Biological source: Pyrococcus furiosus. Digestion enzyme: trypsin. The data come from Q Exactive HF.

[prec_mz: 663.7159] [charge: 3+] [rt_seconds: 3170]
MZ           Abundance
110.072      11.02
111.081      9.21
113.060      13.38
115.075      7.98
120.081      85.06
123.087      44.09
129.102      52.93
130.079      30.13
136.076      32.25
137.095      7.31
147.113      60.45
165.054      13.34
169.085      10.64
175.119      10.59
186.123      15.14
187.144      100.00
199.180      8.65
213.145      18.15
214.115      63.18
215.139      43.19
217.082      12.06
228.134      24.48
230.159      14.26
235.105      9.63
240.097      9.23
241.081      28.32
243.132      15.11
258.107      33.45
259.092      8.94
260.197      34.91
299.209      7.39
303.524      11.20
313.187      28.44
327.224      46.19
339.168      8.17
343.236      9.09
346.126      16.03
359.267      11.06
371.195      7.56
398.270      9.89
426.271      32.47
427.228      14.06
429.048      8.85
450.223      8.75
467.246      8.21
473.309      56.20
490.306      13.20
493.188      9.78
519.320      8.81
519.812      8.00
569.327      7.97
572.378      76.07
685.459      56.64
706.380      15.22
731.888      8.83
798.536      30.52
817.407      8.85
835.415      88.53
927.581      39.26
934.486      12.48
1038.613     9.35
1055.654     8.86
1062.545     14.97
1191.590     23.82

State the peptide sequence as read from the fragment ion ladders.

The precursor m/z of 663.7159 at charge 3+ translates to a neutral mass of 1988.126 Da.

Start at 19.018 (water plus a proton) and follow the y series from the C-terminus:
y1 147.113: +128.095 = K
y2 260.197: +113.084 = L/I
y3 359.267: +99.070 = V
y4 473.309: +114.042 = N
y5 572.378: +99.069 = V
y6 685.459: +113.081 = L/I
y7 798.536: +113.077 = L/I
y8 927.581: +129.045 = E
y9 1055.654: +128.073 = Q
Whole peptide (MH+) minus the last y ion: 933.48 = an open gap

Beginning at a proton (1.007), read the b ions from the N-terminus:
b ion 343.236: +342.229 = an open gap
b ion 490.306: +147.070 = F
b ion 706.380: +216.074 = possibly C + L/I, or D + T, or E + S
b ion 835.415: +129.035 = E
b ion 934.486: +99.071 = V
b ion 1062.545: +128.059 = Q
b ion 1191.590: +129.045 = E

Putting the steps together: [gap 342.229]F[gap 216.074]EVQELLVNVLK. This is not a full sequence. I and L are not distinguished.

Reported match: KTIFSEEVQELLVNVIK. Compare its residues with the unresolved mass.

KTI accounts for the 342.229 gap (calc. 342.227).
SE accounts for the 216.074 gap (calc. 216.075).
The whole peptide comes to 1988.119 Da, against 1988.126 measured.

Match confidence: 99%
Matched peaks:
- 187.144: int TI-CO
- 835.415: b7
- 120.081: immonium F
- 572.378: y5
- 147.113: y1
- 685.459: y6
- 473.309: y4
- 129.102: y1-H2O
- 215.139: int TI
- 927.581: y8
- 260.197: y2
- 258.107: int QE
- 426.271: int LVNV
- 798.536: y7
- 313.187: int VNV
- 241.081: int EE-H2O
- 228.134: int VQ
- 1191.590: b10
- 346.126: int SEE
- 706.380: b6
- 243.132: int EL
- 1062.545: b9
- 490.306: b4
- 934.486: b8
- 217.082: int SE
- 359.267: y3
- 1038.613: y9-NH3
- 240.097: int QE-H2O
- 343.236: b3
- 259.092: int EE
- 1055.654: y9
- 817.407: b7-H2O
- 519.320: y9-H2O++
- 519.812: y9-NH3++
- 371.195: int QEL